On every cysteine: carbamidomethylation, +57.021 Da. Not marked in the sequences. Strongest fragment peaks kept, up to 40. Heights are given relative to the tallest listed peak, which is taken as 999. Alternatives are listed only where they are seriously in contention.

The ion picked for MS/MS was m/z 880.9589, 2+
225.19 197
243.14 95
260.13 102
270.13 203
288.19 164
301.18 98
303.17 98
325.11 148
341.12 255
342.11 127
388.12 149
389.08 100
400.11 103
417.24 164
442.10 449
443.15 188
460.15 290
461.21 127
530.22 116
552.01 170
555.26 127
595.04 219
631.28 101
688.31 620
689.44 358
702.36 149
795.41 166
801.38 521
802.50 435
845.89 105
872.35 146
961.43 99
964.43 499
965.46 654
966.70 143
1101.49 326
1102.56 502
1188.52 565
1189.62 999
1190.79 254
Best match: ATWTISHYIGTLNQR
Conf.: secure
Monoisotopic mass: 1759.9006 Da
Error: +1.5 ppm
Intensity explained: 48%
Bond coverage: 11 of 14
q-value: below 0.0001
Protein's organism: Bacillus subtilis
Precursor neutral mass: 1759.903 Da
Fragment assignments: y2 at 303.17; b3-H2O at 341.12; y3-NH3 at 400.11; y3 at 417.24; b4-H2O at 442.10; b4 at 460.15; y4 at 530.22; b5-H2O at 555.26; y10++ at 595.04; y5 at 631.28; y6 at 688.31; y6 13C at 689.44; y7 at 801.38; y14++ at 845.89; y8 at 964.43; y9 at 1101.49; y10 at 1188.52

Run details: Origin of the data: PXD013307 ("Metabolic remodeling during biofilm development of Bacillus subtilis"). The sample is from Bacillus subtilis subsp. subtilis NCIB 3610 = ATCC 6051 = DSM 10. Time-resolved study of metabolic remodeling during pellicle biofilm development in Bacillus subtilis, combining metabolomics, transcriptomics and proteomics. Biofilm cells were sampled at time points from 8 to 32 hours of growth; these runs are proteomic analyses of late biofilm time points. Sample details: strain: NCIB 3610; material: pellicle biofilm cells; time: 28 h. Proteolytic enzyme: trypsin. Fragmentation type: HCD. Fragment m/z values are accurate only to about 0.5.